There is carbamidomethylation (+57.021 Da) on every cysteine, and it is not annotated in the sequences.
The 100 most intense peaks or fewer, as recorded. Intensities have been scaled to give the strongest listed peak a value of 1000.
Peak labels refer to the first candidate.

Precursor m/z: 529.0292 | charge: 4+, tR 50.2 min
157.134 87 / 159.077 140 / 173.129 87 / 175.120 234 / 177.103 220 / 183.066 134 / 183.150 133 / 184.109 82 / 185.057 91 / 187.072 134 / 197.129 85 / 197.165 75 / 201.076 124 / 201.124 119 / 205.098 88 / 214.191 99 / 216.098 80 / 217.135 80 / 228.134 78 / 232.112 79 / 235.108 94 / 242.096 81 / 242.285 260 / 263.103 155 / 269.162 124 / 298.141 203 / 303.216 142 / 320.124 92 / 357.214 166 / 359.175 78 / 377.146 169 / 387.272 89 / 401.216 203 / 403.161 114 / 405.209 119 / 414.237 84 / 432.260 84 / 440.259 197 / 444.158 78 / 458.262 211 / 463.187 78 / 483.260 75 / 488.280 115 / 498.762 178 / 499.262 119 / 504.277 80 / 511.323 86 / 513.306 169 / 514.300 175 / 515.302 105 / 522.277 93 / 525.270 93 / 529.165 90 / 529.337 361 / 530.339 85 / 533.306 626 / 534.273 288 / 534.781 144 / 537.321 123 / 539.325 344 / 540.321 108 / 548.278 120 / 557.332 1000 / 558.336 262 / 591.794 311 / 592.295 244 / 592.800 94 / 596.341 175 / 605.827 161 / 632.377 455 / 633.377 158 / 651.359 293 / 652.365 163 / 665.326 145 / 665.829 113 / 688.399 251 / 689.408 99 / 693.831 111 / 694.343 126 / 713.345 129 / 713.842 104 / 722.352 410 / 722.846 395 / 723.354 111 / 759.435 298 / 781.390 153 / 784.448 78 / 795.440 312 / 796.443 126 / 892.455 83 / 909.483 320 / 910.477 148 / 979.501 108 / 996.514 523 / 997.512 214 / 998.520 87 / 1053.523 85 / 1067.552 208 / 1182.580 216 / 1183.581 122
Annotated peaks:
internal-AS: 159.077
internal-TV-CO: 173.129
internal-GF-CO: 177.103
internal-DA: 187.072
internal-TV: 201.124
internal-GF: 205.098
a2: 214.191
internal-LGG: 228.134
internal-FD-CO: 235.108
internal-FD: 263.103
y2: 303.216
internal-GFD: 320.124
b3: 357.214
internal-GGFD: 377.146
y3: 432.260
b4: 458.262
y8++: 498.762
y8++ M+1: 499.262
y9-H2O++: 525.270
a5: 529.337
a5 M+1: 530.339
y4: 533.306
y9++: 534.273
b5-H2O: 539.325
b5: 557.332
b5 M+1: 558.336
y10++: 591.794
y10++ M+1: 592.295
y10++ M+2: 592.800
y5: 632.377
y5 M+1: 633.377
y11++: 665.326
y11++ M+1: 665.829
y12++: 693.831
y13-H2O++: 713.345
y13-H2O++ M+1: 713.842
y13++: 722.352
y6: 795.440
y6 M+1: 796.443
y7-NH3: 892.455
y7: 909.483
y8: 996.514
y8 M+1: 997.512
y8 M+2: 998.520
y9: 1067.552
y10: 1182.580
y10 M+1: 1183.581
Best match: KIDTVLGGFDASNYVTERK
ID confidence: near certain
Mods: none | Formula: C93H149N25O31 | Precursor error: +1.2 ppm | Matched intensity: 58% | Backbone bonds with an ion: 15 of 18 | Measured neutral mass: 2112.088 Da

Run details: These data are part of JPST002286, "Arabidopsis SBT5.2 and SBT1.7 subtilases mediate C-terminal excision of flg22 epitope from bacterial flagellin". Sample details: organism: Arabidopsis thaliana; strain: Columbia; material: submerged culture medium; genotype: wild type; medium: B5 liquid medium with 1% sucrose; extract: Lys-C/trypsin digest. Digestion enzyme: trypsin. Precursors were fragmented using HCD; instrument: Q Exactive.